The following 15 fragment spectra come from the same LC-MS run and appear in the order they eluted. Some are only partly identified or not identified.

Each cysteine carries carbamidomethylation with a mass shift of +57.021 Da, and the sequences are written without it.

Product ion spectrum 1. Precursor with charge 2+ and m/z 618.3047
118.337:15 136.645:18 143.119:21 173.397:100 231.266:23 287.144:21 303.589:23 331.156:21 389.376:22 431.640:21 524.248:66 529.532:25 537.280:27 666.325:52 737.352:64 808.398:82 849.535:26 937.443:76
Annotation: 537.280 y5 | 666.325 y6 | 737.352 y7 | 808.398 y8 | 937.443 y9 | 524.248 y10-H2O++ | 143.119 a2
Likeliest peptide: AVQEAAEYAGAR
Confidence: 90%
Lower-ranked matches: none found
PTMs: none; Elemental formula: C52H82N16O19; Calculated mass: 1234.5942 Da; Matched intensity: 55%; Protein's organism: Ferrimicrobium acidiphilum; Order not fixed by the main ion series: A1-Q3, Y8-R12

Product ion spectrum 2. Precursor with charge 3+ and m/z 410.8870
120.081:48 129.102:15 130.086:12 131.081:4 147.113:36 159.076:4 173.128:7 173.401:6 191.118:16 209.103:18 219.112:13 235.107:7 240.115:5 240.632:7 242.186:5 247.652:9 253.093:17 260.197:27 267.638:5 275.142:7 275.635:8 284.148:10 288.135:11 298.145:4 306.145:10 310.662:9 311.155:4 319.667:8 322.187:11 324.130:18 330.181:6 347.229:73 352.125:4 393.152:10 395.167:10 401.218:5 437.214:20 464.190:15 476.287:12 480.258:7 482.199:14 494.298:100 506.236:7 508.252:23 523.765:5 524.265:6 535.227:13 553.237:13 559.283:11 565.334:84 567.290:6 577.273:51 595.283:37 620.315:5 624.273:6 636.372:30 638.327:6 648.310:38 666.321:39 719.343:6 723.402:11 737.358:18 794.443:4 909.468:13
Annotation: 147.113 y1 | 260.197 y2 | 347.229 y3 | 494.298 y4 | 247.652 y4++ | 565.334 y5 | 636.372 y6 | 723.402 y7 | 794.443 y8 | 909.468 y9 | 523.765 y10++ | 559.283 y11++ | 322.187 b3 | 437.214 b4 | 219.112 b4++ | 508.252 b5 | 595.283 b6 | 298.145 b6++ | 666.321 b7 | 737.358 b8 | 129.102 y1-H2O | 130.086 y1-NH3 | 242.186 y2-H2O | 476.287 y4-H2O | 577.273 b6-H2O | 648.310 b7-H2O | 719.343 b8-H2O | 480.258 a5 | 567.290 a6 | 638.327 a7 | 131.081 int(AS-CO) | 159.076 int(AS) | 209.103 int(AH) | 235.107 int(FS) | 253.093 int(HD) | 288.135 int(AFS-H2O) | 306.145 int(AFS) | 324.130 int(AHD) | 395.167 int(AHDA) | 120.081 imm(F) | 524.265 y10++ 13C
Likeliest peptide: LAHDASAAFSLK
Confidence: 99%
Lower-ranked matches: none found
PTMs: none; Elemental formula: C55H87N15O17; Calculated mass: 1229.6404 Da; Matched intensity: 82%; Protein's organism: Ferrimicrobium acidiphilum; Order not fixed by the main ion series: none

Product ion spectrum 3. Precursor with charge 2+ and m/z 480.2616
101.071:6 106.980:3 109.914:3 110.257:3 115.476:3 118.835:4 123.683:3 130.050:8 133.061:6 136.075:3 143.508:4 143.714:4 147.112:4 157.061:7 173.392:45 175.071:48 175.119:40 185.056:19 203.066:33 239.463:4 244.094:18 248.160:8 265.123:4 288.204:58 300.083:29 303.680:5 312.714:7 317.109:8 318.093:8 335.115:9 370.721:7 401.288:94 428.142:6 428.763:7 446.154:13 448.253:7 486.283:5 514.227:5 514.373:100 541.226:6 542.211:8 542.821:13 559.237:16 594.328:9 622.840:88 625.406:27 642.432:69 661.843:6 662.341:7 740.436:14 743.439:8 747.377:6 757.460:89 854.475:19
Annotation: 175.119 y1 | 288.204 y2 | 401.288 y3 | 514.373 y4 | 642.432 y5 | 757.460 y6 | 203.066 b2 | 318.093 b3 | 446.154 b4 | 559.237 b5 | 625.406 y5-NH3 | 740.436 y6-NH3 | 370.721 y6-NH3++ | 185.056 b2-H2O | 300.083 b3-H2O | 428.142 b4-H2O | 541.226 b5-H2O | 542.211 b5-NH3 | 175.071 a2 | 244.094 int(DQ) | 101.071 imm(Q)
Likeliest peptide: DSDQLIIR
Confidence: 99%
Lower-ranked matches: none found
PTMs: none; Elemental formula: C40H70N12O15; Calculated mass: 958.5084 Da; Matched intensity: 68%; Protein's organism: Ferrimicrobium acidiphilum; Order not fixed by the main ion series: D1-S2

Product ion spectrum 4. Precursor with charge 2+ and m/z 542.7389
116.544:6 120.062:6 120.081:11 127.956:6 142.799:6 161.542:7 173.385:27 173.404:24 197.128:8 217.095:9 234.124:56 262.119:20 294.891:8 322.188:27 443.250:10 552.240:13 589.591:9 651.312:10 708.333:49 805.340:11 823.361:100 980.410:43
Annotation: 322.188 y2 | 552.240 y4 | 651.312 y5 | 708.333 y6 | 823.361 y7 | 262.119 b2 | 234.124 a2 | 120.081 imm(F)
Likeliest peptide: NFDGVDDFR
Confidence: 99%
Lower-ranked matches: none found
PTMs: none; Elemental formula: C47H65N13O17; Calculated mass: 1083.4621 Da; Matched intensity: 62%; Protein's organism: Ferrimicrobium acidiphilum; Order not fixed by the main ion series: N1-F2, F8-R9

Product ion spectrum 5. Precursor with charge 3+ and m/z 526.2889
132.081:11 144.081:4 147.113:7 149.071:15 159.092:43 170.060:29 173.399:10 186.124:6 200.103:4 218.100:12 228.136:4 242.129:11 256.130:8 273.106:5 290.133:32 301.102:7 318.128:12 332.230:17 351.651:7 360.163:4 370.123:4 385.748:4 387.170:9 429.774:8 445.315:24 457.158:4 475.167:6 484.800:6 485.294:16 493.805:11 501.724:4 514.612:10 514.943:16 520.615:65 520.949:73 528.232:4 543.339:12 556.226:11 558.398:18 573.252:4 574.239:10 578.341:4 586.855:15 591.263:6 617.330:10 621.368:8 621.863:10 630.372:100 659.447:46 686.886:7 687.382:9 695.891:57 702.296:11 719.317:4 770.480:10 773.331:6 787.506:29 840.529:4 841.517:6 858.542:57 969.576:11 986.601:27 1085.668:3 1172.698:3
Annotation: 147.113 y1 | 332.230 y3 | 445.315 y4 | 558.398 y5 | 659.447 y6 | 787.506 y7 | 858.542 y8 | 429.774 y8++ | 986.601 y9 | 493.805 y9++ | 1085.668 y10 | 543.339 y10++ | 1172.698 y11 | 586.855 y11++ | 630.372 y12++ | 695.891 y13++ | 318.128 b2 | 591.263 b5 | 719.317 b6 | 770.480 y7-NH3 | 840.529 y8-H2O | 841.517 y8-NH3 | 969.576 y9-NH3 | 484.800 y9-H2O++ | 485.294 y9-NH3++ | 578.341 y11-NH3++ | 621.368 y12-H2O++ | 621.863 y12-NH3++ | 686.886 y13-H2O++ | 687.382 y13-NH3++ | 573.252 b5-H2O | 702.296 b6-NH3 | 773.331 b7-NH3 | 290.133 a2 | 520.615 prec-NH3+++ | 186.124 int(GK) | 200.103 int(QA) | 228.136 int(VQ) | 159.092 imm(W) | 520.949 prec-NH3+++ 13C
Likeliest peptide: WMSSVQAQTILGKK
Confidence: 99%
Lower-ranked matches: none found
PTMs: none; Elemental formula: C70H117N19O20S; Calculated mass: 1575.8443 Da; Matched intensity: 79%; Protein's organism: Ferrimicrobium acidiphilum; Order not fixed by the main ion series: G12-K13

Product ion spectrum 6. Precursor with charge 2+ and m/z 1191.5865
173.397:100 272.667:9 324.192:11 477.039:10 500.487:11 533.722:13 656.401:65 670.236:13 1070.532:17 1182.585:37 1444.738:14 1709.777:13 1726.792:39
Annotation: 656.401 y6 | 1444.738 y14 | 1070.532 y21++ | 1726.792 b17 | 324.192 b3-H2O | 1182.585 prec-H2O++
Likeliest peptide: ELVVDGHTSGDTTGLEDPEVLAK
Confidence: 60%
Lower-ranked matches: none found

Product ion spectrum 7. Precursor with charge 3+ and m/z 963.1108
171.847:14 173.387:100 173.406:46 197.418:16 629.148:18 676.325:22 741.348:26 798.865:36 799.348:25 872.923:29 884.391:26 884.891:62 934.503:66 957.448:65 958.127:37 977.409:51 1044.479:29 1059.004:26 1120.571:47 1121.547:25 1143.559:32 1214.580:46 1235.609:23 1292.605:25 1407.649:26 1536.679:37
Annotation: 934.503 y8 | 1120.571 y10 | 1235.609 y11 | 1292.605 y12 | 1407.649 y13 | 1536.679 y14 | 1044.479 b9 | 1143.559 b10 | 1214.580 b11 | 676.325 b12++ | 884.391 b16++ | 977.409 b18++ | 957.448 prec-NH3+++
Likeliest peptide: RFNPEEAEAVAHEDGDGEPTVSEVFR
Confidence: 90%
Lower-ranked matches: none found
PTMs: none; Elemental formula: C123H183N35O46; Calculated mass: 2886.3056 Da; Matched intensity: 52%; Protein's organism: Ferrimicrobium acidiphilum; Order not fixed by the main ion series: R1-A9, G17-E18, P19-R26

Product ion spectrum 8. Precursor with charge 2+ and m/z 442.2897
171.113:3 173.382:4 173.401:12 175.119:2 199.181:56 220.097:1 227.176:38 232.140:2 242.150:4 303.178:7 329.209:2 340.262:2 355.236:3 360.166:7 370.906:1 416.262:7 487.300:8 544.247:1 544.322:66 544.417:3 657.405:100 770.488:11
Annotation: 175.119 y1 | 232.140 y2 | 303.178 y3 | 416.262 y4 | 487.300 y5 | 544.322 y6 | 657.405 y7 | 329.209 y7++ | 770.488 y8 | 227.176 b2 | 340.262 b3 | 199.181 a2 | 171.113 int(LG) | 242.150 int(LGA) | 355.236 int(LLGA)
Likeliest peptide: LLLGALAGR
Confidence: 99%
Lower-ranked matches: none found
PTMs: none; Elemental formula: C40H74N12O10; Calculated mass: 882.5651 Da; Matched intensity: 92%; Protein's organism: Ferrimicrobium acidiphilum; Order not fixed by the main ion series: none

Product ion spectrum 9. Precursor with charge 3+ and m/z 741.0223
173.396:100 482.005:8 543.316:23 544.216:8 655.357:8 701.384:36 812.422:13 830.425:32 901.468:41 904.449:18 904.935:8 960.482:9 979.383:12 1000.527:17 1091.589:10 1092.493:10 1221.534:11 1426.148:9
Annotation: 543.316 y5 | 701.384 y7 | 830.425 y8 | 901.468 y9 | 1000.527 y10 | 979.383 b9 | 1092.493 b10 | 1221.534 b11 | 812.422 y8-H2O
Likeliest peptide: ENTEDVYAGLEVAEGTPEVAK
Confidence: 90%
Lower-ranked matches: none found
PTMs: none; Elemental formula: C95H149N23O38; Calculated mass: 2220.0434 Da; Matched intensity: 52%; Protein's organism: Ferrimicrobium acidiphilum; Order not fixed by the main ion series: E1-G9, G15-T16, P17-K21

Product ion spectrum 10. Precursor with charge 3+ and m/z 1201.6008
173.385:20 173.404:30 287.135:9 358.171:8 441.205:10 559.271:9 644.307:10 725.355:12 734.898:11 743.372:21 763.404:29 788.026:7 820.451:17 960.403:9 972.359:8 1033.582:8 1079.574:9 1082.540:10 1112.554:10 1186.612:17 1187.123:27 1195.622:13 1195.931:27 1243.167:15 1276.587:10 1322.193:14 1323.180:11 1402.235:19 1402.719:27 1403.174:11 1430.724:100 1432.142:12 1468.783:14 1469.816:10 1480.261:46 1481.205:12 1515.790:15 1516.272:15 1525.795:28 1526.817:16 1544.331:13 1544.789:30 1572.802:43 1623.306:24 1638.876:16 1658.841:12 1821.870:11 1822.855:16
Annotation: 1468.783 y13 | 734.898 y13++ | 1525.795 y14 | 763.404 y14++ | 1638.876 y15 | 1186.612 y21++ | 1243.167 y22++ | 1322.193 y24++ | 1402.235 y25++ | 1430.724 y26++ | 1480.261 y27++ | 1515.790 y28++ | 1572.802 y30++ | 1623.306 y31++ | 1658.841 y32++ | 287.135 b3 | 358.171 b4 | 644.307 b8 | 743.372 b9 | 960.403 b11 | 441.205 b5-H2O | 725.355 b9-H2O | 1195.622 prec-H2O+++ | 1195.931 prec-NH3+++ | 1187.123 y21++ 13C
Likeliest peptide: ASQATGGAVGCGTISQYQQVLGPNYTHAVETLPVK
Confidence: 90%
Lower-ranked matches: none found
PTMs: only the fixed ones; Elemental formula: C156H248N44O52S; Calculated mass: 3601.7835 Da; Matched intensity: 63%; Protein's organism: Ferrimicrobium acidiphilum; Order not fixed by the main ion series: A1-Q3, G12-T13, S15-V20, P23-K35

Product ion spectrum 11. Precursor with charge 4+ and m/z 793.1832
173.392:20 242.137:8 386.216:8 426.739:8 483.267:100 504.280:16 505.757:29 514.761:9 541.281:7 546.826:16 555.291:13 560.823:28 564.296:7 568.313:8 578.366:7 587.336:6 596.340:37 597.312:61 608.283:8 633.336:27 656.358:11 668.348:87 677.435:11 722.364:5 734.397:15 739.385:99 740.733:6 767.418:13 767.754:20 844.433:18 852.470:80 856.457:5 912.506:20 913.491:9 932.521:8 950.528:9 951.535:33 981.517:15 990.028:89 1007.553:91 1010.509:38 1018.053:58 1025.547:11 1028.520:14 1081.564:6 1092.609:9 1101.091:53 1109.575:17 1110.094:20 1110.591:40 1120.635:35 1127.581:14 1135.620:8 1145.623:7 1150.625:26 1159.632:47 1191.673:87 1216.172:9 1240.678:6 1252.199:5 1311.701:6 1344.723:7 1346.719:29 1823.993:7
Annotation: 386.216 y3 | 483.267 y4 | 242.137 y4++ | 597.312 y5 | 668.348 y6 | 739.385 y7 | 852.470 y8 | 426.739 y8++ | 951.535 y9 | 1135.620 y11 | 568.313 y11++ | 1346.719 y13 | 990.028 y19++ | 1025.547 y20++ | 1110.591 y22++ | 740.733 y22+++ | 578.366 b5 | 677.435 b6 | 950.528 b9 | 1007.553 b10 | 504.280 b10++ | 1120.635 b11 | 560.823 b11++ | 1191.673 b12 | 596.340 b12++ | 1823.993 b18 | 912.506 b18++ | 1018.053 b20++ | 1110.094 b22++ | 1159.632 b23++ | 1216.172 b24++ | 722.364 y7-NH3 | 981.517 y19-NH3++ | 932.521 b9-H2O | 587.336 b12-H2O++ | 1101.091 b22-H2O++ | 1150.625 b23-H2O++ | 633.336 int(PGVEHL)
Likeliest peptide: LLTHLVDSAGLAPGVEHLPNPSVIAANPPNR
Confidence: 99%
Lower-ranked matches: none found
PTMs: none; Elemental formula: C141H229N41O42; Calculated mass: 3168.7044 Da; Matched intensity: 80%; Protein's organism: Ferrimicrobium acidiphilum; Order not fixed by the main ion series: L1-L5, D7-A9, P13-L18, P19-N20, P21-S22, P29-R31

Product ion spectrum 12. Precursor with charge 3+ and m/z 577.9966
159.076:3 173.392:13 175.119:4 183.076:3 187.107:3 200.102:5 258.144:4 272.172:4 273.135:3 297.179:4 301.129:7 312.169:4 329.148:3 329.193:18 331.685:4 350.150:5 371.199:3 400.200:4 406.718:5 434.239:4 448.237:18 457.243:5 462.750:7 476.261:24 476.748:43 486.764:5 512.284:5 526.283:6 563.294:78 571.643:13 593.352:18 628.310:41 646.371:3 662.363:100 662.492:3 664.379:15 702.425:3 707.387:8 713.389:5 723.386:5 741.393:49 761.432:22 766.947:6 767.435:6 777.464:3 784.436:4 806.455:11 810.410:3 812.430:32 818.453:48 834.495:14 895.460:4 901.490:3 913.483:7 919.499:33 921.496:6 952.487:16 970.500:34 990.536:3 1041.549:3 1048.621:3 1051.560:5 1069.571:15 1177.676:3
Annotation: 175.119 y1 | 593.352 y5 | 297.179 y5++ | 664.379 y6 | 777.464 y7 | 834.495 y8 | 1048.621 y10 | 1177.676 y11 | 702.425 y13++ | 766.947 y14++ | 200.102 b2 | 329.148 b3 | 183.076 b2-NH3 | 1051.560 b10-NH3
Likeliest peptide: AQELLETLGLAPIAHR
Confidence: 90%
Lower-ranked matches: none found
PTMs: none; Elemental formula: C77H130N22O23; Calculated mass: 1730.9679 Da; Matched intensity: 11%; Protein's organism: Ferrimicrobium acidiphilum; Order not fixed by the main ion series: A1-Q2, T7-L8, P12-H15
Probable second peptide in the scan: HYVLDLATGVVSFGPR (3+), giving 272.172 y2 | 301.129 b2 | 329.193 y3 | 400.200 b3 | 476.261 y4 | 563.294 y5 | 628.310 b5 | 662.363 y6 | 741.393 b6 | 761.432 y7 | 812.430 b7 | 818.453 y8 | 913.483 b8 | 919.499 y9 | 970.500 b9 | 990.536 y10 | 1069.571 b10

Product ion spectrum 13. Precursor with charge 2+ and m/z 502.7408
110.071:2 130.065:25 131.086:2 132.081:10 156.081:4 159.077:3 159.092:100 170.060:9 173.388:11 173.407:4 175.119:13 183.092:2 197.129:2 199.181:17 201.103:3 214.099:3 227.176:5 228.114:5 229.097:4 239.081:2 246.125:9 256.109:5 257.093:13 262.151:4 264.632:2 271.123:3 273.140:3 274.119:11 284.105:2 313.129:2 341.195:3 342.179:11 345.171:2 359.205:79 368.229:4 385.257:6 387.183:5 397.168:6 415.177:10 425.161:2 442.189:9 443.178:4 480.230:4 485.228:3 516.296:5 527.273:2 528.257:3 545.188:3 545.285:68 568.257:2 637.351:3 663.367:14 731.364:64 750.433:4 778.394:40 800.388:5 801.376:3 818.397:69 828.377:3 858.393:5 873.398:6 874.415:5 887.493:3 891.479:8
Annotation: 175.119 y1 | 262.151 y2 | 359.205 y3 | 545.285 y4 | 731.364 y5 | 818.397 y6 | 274.119 b2 | 341.195 y3-H2O | 342.179 y3-NH3 | 527.273 y4-H2O | 528.257 y4-NH3 | 264.632 y4-NH3++ | 800.388 y6-H2O | 801.376 y6-NH3 | 256.109 b2-H2O | 442.189 b3-H2O | 246.125 a2 | 159.092 imm(W)
Likeliest peptide: WSWWPSR
Confidence: 99%
Lower-ranked matches: none found
PTMs: none; Elemental formula: C50H61N13O10; Calculated mass: 1003.4664 Da; Matched intensity: 62%; Protein's organism: Ferrimicrobium acidiphilum; Order not fixed by the main ion series: none
Probable second peptide in the scan: LLDFMPIR (2+), giving 227.176 b2 | 385.257 y3 | 516.296 y4 | 663.367 y5 | 778.394 y6 | 891.479 y7

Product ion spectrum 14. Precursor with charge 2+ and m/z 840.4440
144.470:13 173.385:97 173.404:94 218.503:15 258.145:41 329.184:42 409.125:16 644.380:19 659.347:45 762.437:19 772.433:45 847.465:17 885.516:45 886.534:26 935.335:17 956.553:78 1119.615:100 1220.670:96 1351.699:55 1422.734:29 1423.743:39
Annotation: 659.347 y5 | 772.433 y6 | 885.516 y7 | 956.553 y8 | 1119.615 y9 | 1220.670 y10 | 1351.699 y11 | 1422.734 y12 | 258.145 b3 | 329.184 b4 | 1423.743 y12 13C
Likeliest peptide: TGVAMTYALLNLQER
Confidence: 99%
Lower-ranked matches: none found
PTMs: none; Elemental formula: C73H122N20O23S; Calculated mass: 1678.8712 Da; Matched intensity: 65%; Protein's organism: Ferrimicrobium acidiphilum; Order not fixed by the main ion series: T1-V3, N11-R15

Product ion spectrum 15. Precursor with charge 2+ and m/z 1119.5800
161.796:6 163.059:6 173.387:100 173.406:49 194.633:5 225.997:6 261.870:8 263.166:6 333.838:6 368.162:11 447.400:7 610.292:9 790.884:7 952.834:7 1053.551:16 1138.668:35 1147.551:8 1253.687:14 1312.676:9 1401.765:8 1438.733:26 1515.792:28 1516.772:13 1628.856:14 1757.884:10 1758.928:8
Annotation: 1138.668 y10 | 1253.687 y11 | 1515.792 y13 | 1628.856 y14 | 1757.884 y15 | 368.162 b3 | 610.292 b5
Likeliest peptide: FGYLELDFDPLVELAMPIR
Confidence: 90%
Lower-ranked matches: none found
PTMs: none; Elemental formula: C106H160N22O29S; Calculated mass: 2237.1442 Da; Matched intensity: 28%; Protein's organism: Ferrimicrobium acidiphilum; Order not fixed by the main ion series: F1-Y3, D7-F8, P10-R19

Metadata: The sample was taken from Ferrimicrobium acidiphilum DSM 19497. Cells lysed in 1% SDS with sonication, reduced with TCEP, alkylated with iodoacetamide, chloroform-methanol precipitated, trypsin digested, SepPak cleaned, basic reverse phase fractionated into 12 fractions; nano C18 LC on Orbitrap Fusion, DDA HCD. The sample: run type: fraction series; strain: DSM 19497; material: cells; fraction: basic reverse phase fraction 04. The sample was digested using trypsin. Which instrument and fragmentation? Orbitrap Fusion and HCD.